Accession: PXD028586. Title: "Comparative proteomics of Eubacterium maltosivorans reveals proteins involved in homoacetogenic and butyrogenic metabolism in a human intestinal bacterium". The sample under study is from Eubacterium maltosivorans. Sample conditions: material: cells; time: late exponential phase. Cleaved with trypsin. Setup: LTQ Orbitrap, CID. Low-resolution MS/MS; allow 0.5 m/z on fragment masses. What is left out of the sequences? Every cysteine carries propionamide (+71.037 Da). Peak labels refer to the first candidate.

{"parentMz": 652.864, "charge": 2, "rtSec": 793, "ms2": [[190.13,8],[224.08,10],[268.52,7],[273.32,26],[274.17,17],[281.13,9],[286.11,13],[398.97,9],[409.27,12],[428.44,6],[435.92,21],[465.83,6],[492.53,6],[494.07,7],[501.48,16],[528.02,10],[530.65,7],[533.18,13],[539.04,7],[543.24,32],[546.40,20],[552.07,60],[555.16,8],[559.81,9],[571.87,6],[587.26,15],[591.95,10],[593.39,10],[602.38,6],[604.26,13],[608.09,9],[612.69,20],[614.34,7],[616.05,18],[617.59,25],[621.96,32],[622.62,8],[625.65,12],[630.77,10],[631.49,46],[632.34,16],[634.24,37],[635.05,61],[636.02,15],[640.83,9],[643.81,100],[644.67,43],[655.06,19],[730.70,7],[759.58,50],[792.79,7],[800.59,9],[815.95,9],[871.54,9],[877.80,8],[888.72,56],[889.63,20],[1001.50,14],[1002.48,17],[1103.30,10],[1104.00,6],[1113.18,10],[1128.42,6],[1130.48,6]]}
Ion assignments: 643.81 p-H2O^2+; 552.07 y9^2+; 888.72 y7; 759.58 y6; 631.49 y5; 546.40 b5; 1002.48 b9; 632.34 y5 isotope; 501.48 y8^2+; 1001.50 y8; 871.54 b8-H2O or y7-NH3; 614.34 y5-NH3; 530.65 y4; 492.53 y8-H2O^2+; 1130.48 b10; 602.38 y10^2+
Suggested sequence: TTTLEKTNLQR (almost certain, 99%)
Molecular formula: C54H97N17O20 | Theoretical neutral mass: 1303.7096 Da | Bond coverage: 9 of 10 | From protein: YknX-like beta-barrel domain-containing protein (CPZ25_001390, A0A4V1GLJ6) | Location: 50-60 | Taxon: Eubacterium maltosivorans | Precursor neutral mass: 1303.713 Da